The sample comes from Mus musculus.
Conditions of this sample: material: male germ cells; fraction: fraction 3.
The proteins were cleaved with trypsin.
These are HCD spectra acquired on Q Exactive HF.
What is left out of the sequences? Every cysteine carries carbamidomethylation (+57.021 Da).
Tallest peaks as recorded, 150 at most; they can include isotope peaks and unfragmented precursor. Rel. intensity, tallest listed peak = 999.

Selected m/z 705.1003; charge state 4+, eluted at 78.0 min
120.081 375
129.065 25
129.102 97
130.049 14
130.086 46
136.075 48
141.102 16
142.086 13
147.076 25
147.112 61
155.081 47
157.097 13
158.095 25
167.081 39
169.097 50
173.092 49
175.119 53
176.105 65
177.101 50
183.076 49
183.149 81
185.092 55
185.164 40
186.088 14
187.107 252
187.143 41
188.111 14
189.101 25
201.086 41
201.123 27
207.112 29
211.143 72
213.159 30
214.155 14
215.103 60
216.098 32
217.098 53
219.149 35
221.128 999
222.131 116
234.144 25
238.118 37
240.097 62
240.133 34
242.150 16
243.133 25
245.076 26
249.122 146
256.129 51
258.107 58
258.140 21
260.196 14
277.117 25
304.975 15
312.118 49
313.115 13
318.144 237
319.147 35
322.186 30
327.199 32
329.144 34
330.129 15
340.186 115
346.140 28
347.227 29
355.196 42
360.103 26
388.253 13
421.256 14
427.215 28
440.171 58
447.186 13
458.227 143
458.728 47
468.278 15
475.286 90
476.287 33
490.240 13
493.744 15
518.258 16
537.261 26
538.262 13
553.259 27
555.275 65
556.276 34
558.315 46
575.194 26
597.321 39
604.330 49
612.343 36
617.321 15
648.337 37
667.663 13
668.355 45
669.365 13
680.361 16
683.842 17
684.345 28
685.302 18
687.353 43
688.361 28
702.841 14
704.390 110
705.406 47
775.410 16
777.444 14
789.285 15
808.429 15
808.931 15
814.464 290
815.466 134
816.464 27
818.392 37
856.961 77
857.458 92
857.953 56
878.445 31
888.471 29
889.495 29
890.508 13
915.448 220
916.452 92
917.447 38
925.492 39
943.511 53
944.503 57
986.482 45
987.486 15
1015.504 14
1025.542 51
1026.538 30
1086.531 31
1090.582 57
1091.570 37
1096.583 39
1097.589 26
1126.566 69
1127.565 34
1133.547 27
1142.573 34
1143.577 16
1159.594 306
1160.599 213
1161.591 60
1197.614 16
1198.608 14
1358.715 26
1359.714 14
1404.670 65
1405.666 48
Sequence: EAEQLVFPLEKEPSSFAPMEHVFR
Conf.: 90%
Mods: none
Chemical formula: C129H193N31O38S
Calculated monoisotopic mass: 2816.3844 Da
Intensity explained: 23%
Species: Mus musculus
Measured neutral mass: 2816.372 Da
Order taken from the database: E1-A2, Q4-F7, P8-E12, P13-S15
Ion assignments:
immonium F: 120.081
a2: 173.092
y1: 175.119
b2-H2O: 183.076
b2: 201.086
b3-H2O: 312.118
y2: 322.186
internal-AEQ: 329.144
b3: 330.129
internal-PLE: 340.186
internal-KEP: 355.196
y3: 421.256
b4-H2O: 440.171
y7²⁺: 458.227
y7²⁺ 13C: 458.728
internal-PLEK: 468.278
y8²⁺: 493.744
b5-H2O: 553.259
y4: 558.315
internal-PLEKE: 597.321
y17³⁺: 667.663
y5: 687.353
y5 13C: 688.361
y12²⁺: 702.841
y6: 818.392
y7: 915.448
y7 13C: 916.452
y8: 986.482
y8 13C: 987.486
y9: 1133.547
y12: 1404.670
y12 13C: 1405.666